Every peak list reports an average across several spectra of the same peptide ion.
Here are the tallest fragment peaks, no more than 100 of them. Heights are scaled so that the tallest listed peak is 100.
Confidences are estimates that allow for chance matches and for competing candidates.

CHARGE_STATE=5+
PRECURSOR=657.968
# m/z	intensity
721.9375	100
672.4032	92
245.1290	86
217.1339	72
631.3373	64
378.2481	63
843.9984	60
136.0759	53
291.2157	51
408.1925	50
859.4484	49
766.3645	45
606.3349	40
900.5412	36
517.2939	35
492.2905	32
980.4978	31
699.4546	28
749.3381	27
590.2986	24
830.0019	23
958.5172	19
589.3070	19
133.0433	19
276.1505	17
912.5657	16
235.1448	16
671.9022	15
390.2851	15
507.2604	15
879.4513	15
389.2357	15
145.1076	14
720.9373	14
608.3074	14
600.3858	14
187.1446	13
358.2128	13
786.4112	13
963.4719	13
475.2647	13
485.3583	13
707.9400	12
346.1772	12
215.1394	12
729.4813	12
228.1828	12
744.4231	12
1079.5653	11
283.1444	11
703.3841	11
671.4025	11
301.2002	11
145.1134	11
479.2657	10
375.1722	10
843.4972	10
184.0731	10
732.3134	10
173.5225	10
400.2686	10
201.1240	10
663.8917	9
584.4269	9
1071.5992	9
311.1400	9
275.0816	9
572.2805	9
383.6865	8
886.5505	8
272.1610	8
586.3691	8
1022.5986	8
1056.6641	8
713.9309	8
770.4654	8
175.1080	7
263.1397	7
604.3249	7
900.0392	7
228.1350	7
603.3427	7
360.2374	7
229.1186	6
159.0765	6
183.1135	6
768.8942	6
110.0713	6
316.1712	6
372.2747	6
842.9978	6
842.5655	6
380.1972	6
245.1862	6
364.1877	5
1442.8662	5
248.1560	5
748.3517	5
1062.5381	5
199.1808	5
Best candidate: (itraq4)-MLQNLDVIK(itraq4)VPFLPFYVTLC(cam)NNSK(itraq4)
Confidence: 99%
PTMs: an iTRAQ 4-plex tag on the N-terminus, an iTRAQ 4-plex tag on K9, carbamidomethylation on C20 and an iTRAQ 4-plex tag on K24
Theoretical neutral mass: 3284.8031 Da
Bonds covered: 22 of 23
Protein match: Plasmepsin II (PMII, Q8I6V3)
Location: 354-377
Organism: Plasmodium falciparum
Stretches of unproven order: P14-F15
Peak assignments: 133.0433: immonium C(cam) | 136.0759: immonium Y | 145.1076: tag ion | 183.1135: int(VT-H2O) | 187.1446: int(TL-CO) | 201.1240: int(VT) | 215.1394: int(TL) | 217.1339: int(PF-CO) | 228.1350: int(NL) | 229.1186: int(LD) | 235.1448: int(YV-CO) | 245.1290: int(PF) | 248.1560: a1 | 263.1397: int(YV) | 275.0816: int(C(cam)N) | 276.1505: b1 | 283.1444: int(FY-CO) | 291.2157: y1 | 311.1400: int(FY) | 346.1772: int(YVT-H2O) | 358.2128: int(PFL) | 360.2374: y2-H2O | 364.1877: int(YVT) | 372.2747: int(K(itraq4)V) | 375.1722: y5-NH3(2+) | 378.2481: y2 | 383.6865: y5(2+) | 389.2357: b2 | 408.1925: int(PFY) | 475.2647: y3-NH3 | 485.3583: int(VIK(itraq4)) | 492.2905: y3 | 507.2604: int(PFYV) | 517.2939: b3 | 584.4269: int(VIK(itraq4)V) | 589.3070: y4-NH3 | 600.3858: int(DVIK(itraq4)) | 603.3427: a4 | 606.3349: y4 | 608.3074: int(PFYVT) | 631.3373: b4 | 663.8917: b9-NH3(2+) | 672.4032: b9(2+) | 721.9375: b10(2+) | 744.4231: b5 | 748.3517: y5-H2O | 749.3381: y5-NH3 | 766.3645: y5 | 770.4654: b11(2+) | 843.9984: b12(2+) | 859.4484: b6 | 879.4513: y6 | 900.5412: b13(2+) | 958.5172: b7 | 963.4719: y7-NH3 | 980.4978: y7 | 1022.5986: b15(2+) | 1062.5381: y8-NH3 | 1071.5992: b8 | 1079.5653: y8 | 1442.8662: b10

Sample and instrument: Species sampled: Plasmodium falciparum. The experiment used HCD for fragmentation.